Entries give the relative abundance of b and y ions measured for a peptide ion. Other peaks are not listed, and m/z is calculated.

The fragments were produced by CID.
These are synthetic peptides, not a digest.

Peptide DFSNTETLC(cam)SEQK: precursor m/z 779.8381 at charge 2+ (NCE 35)
263.103 8 b2
275.171 6 y2
350.135 6 b3
404.214 6 y3
464.178 4 b4
491.246 55 y4
548.253 5 y9²⁺
565.225 20 b5
605.274 3 y10²⁺
648.790 50 y11²⁺
651.277 100 y5
694.268 19 b6
722.325 5 y12²⁺
764.361 43 y6
795.316 5 b7
865.408 91 y7
908.400 27 b8
994.451 53 y8
1068.430 18 b9
1095.499 32 y9
1155.462 5 b10
1209.542 16 y10
1284.505 5 b11
1296.574 15 y11
1412.563 10 b12

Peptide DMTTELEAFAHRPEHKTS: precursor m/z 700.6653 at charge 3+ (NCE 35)
247.075 4 b2
348.122 3 b3
427.728 3 y7²⁺
472.251 3 y4
496.257 3 y8²⁺
531.776 3 y9²⁺
578.213 5 b5
605.310 6 y10²⁺
623.774 2 b11²⁺
640.828 13 y11²⁺
691.297 11 b6
705.350 2 y12²⁺
761.892 32 y13²⁺
814.872 5 b14²⁺
820.339 1 b7
826.413 27 y14²⁺
854.448 2 y7
876.937 57 y15²⁺
883.402 5 b15²⁺
891.376 3 b8
927.461 100 y16²⁺
947.449 15 b16²⁺
991.507 1 y8
997.973 3 b17²⁺

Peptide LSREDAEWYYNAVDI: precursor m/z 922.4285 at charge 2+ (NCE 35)
346.197 4 y3
357.224 4 b3
417.234 5 y4
486.267 3 b4
531.277 8 y5
575.762 7 b9²⁺
601.294 7 b5
657.293 4 b10²⁺
672.331 19 b6
694.341 32 y6
714.315 9 b11²⁺
749.833 79 b12²⁺
799.368 100 b13²⁺
801.374 33 b7
822.370 3 y13²⁺
856.881 73 b14²⁺
857.404 55 y7
865.886 37 y14²⁺
987.453 57 b8
1043.483 19 y8
1150.516 63 b9
1243.563 1 y10
1313.580 33 b10
1427.623 15 b11
1498.660 19 b12
1597.728 8 b13

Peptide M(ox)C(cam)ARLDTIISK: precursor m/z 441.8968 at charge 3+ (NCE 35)
147.113 5 y1
234.145 14 y2
268.109 5 b4²⁺
281.184 5 y5²⁺
308.073 18 b2
347.229 59 y3
379.110 9 b3
382.165 27 b6²⁺
432.689 23 b7²⁺
460.313 18 y4
473.290 45 y8²⁺
489.231 9 b8²⁺
508.809 100 y9²⁺
545.773 5 b9²⁺
561.361 32 y5
589.289 68 b10²⁺
676.388 9 y6

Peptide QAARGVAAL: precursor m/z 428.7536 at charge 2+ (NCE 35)
132.102 26 y1
200.103 5 b2
203.139 35 y2
271.140 2 b3
274.176 31 y3
292.169 2 b6²⁺
327.688 9 b7²⁺
363.206 100 b8²⁺
364.724 6 y8²⁺
373.245 2 y4
484.263 2 b5
583.331 16 b6
586.367 6 y6
654.368 23 b7
657.404 14 y7
725.405 23 b8
728.441 1 y8

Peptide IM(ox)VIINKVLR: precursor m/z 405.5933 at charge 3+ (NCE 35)
175.119 9 y1
194.139 2 y3²⁺
258.187 5 y4²⁺
261.127 15 b2
288.203 12 y2
315.208 6 y5²⁺
360.195 20 b3
371.750 14 y6²⁺
387.271 68 y3
414.754 3 b7²⁺
428.292 18 y7²⁺
464.288 3 b8²⁺
473.279 10 b4
477.827 100 y8²⁺
515.366 10 y4
520.830 5 b9²⁺
551.344 93 y9²⁺
586.363 4 b5
629.409 5 y5
700.406 1 b6
742.493 7 y6
855.577 1 y7

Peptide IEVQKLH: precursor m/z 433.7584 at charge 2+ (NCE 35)
156.077 14 y1
243.134 57 b2
269.161 4 y2
312.695 22 y5²⁺
342.202 7 b3
356.224 3 b6²⁺
377.216 23 y6²⁺
397.256 13 y3
470.261 4 b4
525.314 25 y4
598.356 4 b5
624.383 100 y5
711.440 19 b6
753.425 10 y6

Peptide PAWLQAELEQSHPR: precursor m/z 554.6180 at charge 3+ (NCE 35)
169.097 5 b2
175.119 3 y1
248.635 3 y4²⁺
272.172 17 y2
312.664 1 y5²⁺
355.176 8 b3
377.186 3 y6²⁺
409.231 5 y3
433.728 9 y7²⁺
468.261 9 b4
496.263 12 y4
498.249 9 y8²⁺
533.767 20 y9²⁺
596.319 9 b5
597.797 13 y10²⁺
624.321 12 y5
654.339 31 y11²⁺
667.356 9 b6
695.841 11 b12²⁺
744.367 3 b13²⁺
747.378 100 y12²⁺
753.364 13 y6
782.897 23 y13²⁺
796.399 11 b7
866.448 5 y7
909.483 5 b8
995.490 3 y8
1038.526 1 b9

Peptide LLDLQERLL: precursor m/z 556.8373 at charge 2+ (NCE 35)
227.175 33 b2
245.186 11 y2
329.698 7 y5²⁺
342.202 35 b3
401.287 30 y3
434.748 40 b7²⁺
443.753 8 y7²⁺
455.286 25 b4
491.290 100 b8²⁺
500.295 9 y8²⁺
530.330 59 y4
583.345 13 b5
658.388 54 y5
712.388 5 b6
771.472 28 y6
868.489 41 b7
886.499 99 y7
981.573 25 b8
999.583 2 y8